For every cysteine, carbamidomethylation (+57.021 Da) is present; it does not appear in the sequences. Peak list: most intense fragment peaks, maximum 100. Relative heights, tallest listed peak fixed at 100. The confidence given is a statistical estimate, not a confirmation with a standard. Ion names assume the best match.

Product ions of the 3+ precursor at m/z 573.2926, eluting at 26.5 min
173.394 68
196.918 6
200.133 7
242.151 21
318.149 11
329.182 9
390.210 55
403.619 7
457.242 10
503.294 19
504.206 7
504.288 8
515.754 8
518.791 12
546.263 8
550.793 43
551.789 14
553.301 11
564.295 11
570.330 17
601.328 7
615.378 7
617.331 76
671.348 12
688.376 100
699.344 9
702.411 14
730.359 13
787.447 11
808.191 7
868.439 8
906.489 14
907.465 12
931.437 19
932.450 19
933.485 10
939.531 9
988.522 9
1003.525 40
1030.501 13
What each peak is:
242.151,b2
329.182,b3
390.210,y3
457.242,b4
503.294,y4
553.301,b5-NH3
570.330,b5
617.331,y5
671.348,y6-NH3
688.376,y6
730.359,b6
787.447,y7
931.437,b8
988.522,y9
1030.501,b9
Candidate: LQSQLCSNVANISQR, very strong
Modifications: only the fixed ones | Matched intensity: 52% | Cleavages seen: 10 of 14 | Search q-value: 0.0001 | Source protein: Aminotransferase (FEAC_05990, A0A0D8FWK7) | Position in protein: 267-281 | Taxon: Ferrimicrobium acidiphilum | Residues whose order the peaks leave open: L1-Q2, S7-N8, S13-R15

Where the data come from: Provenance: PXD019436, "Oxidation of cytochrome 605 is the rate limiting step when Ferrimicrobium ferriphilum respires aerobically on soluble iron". The sample derives from Ferrimicrobium acidiphilum DSM 19497. Sample conditions: run type: fraction series; strain: DSM 19497; material: cells; fraction: basic reverse phase fraction 10. Protein cleavage by trypsin. The measurements used Orbitrap Fusion as the mass spectrometer and HCD for fragmentation.